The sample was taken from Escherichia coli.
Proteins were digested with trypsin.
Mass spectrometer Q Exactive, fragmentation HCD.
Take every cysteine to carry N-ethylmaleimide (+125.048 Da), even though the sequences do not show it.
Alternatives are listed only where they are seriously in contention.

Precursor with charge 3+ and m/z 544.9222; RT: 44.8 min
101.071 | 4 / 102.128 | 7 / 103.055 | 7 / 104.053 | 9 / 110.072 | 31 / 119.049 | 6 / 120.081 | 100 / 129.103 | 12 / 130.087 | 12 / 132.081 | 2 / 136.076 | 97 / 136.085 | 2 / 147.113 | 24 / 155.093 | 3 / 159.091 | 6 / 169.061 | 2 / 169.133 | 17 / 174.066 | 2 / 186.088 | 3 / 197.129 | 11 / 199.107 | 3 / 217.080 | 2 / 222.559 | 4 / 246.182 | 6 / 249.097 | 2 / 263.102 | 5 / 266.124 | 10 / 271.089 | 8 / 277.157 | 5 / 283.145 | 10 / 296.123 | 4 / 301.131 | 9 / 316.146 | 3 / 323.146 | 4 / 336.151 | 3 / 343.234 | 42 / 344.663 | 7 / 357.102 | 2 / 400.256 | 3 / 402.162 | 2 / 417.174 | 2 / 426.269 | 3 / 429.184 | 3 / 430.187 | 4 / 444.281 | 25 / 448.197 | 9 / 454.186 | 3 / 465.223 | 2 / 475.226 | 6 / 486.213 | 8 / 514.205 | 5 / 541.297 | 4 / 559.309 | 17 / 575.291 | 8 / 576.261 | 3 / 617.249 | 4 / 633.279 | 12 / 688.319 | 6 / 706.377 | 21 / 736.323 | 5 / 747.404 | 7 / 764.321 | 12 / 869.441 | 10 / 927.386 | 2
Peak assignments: y_1 (147.113), y_2 (246.182), y_3 (343.234), y_4 (444.281), y_5 (559.309), y_6 (706.377), y_7 (869.441), b_3 (448.197), b_4 (576.261), b_5 (633.279), b_6 (764.321), b_7 (927.386), y_1-H2O (129.103), y_1-NH3 (130.087), y_4-H2O (426.269), y_5-H2O (541.297), b_3-H2O (430.187), a_2 (283.145), a_6 (736.323), int. PV-CO (169.133), int. QG (186.088), int. PV (197.129), int. TP (199.107), int. DT (217.080), int. FD (263.102), int. HQ (266.124), int. YH (301.131), int. HQG (323.146), int. HQGM (454.186), int. YHQG (486.213), imm Q (101.071), imm M (104.053), imm H (110.072), imm F (120.081), imm Y (136.076)
What it could be:
#1 FYHQGMYFDTPVK [very high]
Mods: none
Formula: C78H105N17O20S
Intensity explained: 82%
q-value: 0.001
Species: Escherichia coli
Residues whose order the peaks leave open: F1-H3